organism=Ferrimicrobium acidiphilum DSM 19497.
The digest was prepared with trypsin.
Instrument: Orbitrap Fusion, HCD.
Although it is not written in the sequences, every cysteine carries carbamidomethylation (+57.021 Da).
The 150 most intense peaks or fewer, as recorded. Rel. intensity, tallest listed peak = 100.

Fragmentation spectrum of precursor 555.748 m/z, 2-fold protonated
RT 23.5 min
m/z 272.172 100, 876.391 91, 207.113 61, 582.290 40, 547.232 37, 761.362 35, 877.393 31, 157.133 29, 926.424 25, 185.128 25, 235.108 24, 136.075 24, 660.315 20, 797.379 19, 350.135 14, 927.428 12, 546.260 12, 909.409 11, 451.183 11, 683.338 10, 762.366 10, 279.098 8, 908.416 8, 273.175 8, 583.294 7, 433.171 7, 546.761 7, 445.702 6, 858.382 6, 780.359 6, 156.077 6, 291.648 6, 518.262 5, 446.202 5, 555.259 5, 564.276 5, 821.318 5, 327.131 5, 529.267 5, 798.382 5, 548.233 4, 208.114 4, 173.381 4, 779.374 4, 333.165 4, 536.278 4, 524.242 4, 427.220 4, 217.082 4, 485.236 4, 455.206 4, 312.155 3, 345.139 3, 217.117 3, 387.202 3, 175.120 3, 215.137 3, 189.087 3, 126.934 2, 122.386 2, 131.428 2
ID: AYDTICDPR, probability 99%
Mods: only the fixed ones | Elemental formula: C46H71N13O17S | Matched intensity: 63% | Bonds covered: 7 of 8 | From protein: Phospho-2-dehydro-3-deoxyheptonate aldolase (aroH1, A0A0D8FY20) | Location: 420-428 | Order taken from the database: A1-Y2
Fragment ions: 272.172 = y2+, 876.391 = y7+, 207.113 = a2+, 547.232 = y4+, 761.362 = y6+, 877.393 = y7+ iso1, 235.108 = b2+, 136.075 = Y immonium, 660.315 = y5+, 350.135 = b3+, 546.260 = b5-H2O+, 451.183 = b4+, 762.366 = y6+ iso1, 279.098 = internal YD, 273.175 = y2+ iso1, 433.171 = b4-H2O+, 858.382 = y7-H2O+, 821.318 = b7-H2O+, 548.233 = y4+ iso1, 208.114 = a2+ iso1, 217.082 = internal DT, 387.202 = y3+, 175.120 = y1+, 189.087 = internal DT-CO